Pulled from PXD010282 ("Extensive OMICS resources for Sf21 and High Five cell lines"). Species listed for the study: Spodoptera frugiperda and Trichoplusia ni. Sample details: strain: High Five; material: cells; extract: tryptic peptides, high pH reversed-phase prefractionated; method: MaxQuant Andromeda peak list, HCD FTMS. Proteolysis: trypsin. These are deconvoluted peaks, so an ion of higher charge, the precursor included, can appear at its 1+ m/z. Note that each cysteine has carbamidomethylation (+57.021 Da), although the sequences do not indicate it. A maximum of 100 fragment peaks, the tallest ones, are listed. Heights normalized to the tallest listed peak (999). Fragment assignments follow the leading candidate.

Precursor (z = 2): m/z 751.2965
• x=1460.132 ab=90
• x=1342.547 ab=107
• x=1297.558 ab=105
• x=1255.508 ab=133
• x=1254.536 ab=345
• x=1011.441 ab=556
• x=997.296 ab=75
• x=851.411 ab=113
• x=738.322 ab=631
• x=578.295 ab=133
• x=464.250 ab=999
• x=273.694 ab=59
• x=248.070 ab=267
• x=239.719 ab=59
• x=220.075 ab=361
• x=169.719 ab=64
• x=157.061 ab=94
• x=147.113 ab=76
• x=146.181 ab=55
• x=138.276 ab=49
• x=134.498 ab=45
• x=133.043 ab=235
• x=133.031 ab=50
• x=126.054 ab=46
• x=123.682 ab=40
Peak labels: 147.113 y1 +K, 464.250 y4 +PGY, 578.295 y5 +N, 738.322 y6 +C, 851.411 y7 +I, 1011.441 y8 +C, 1254.536 y11 +GGE, 248.070 b2 +CS, 133.043 a1, 220.075 a2
Best candidate: CSGGECICNPGYK
Posterior probability: 99%
Molecular formula: C59H92N18O22S3; Precursor mass error: -0.7 ppm; Matched intensity: 78%; Bonds covered: 7 of 12; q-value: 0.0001; Source protein: Uncharacterized protein LOC113507720 (LOC113507720, A0A7E5WZZ0); Protein positions: 163-175; Residues the ladder does not order: C1-S2, G3-E5, P10-Y12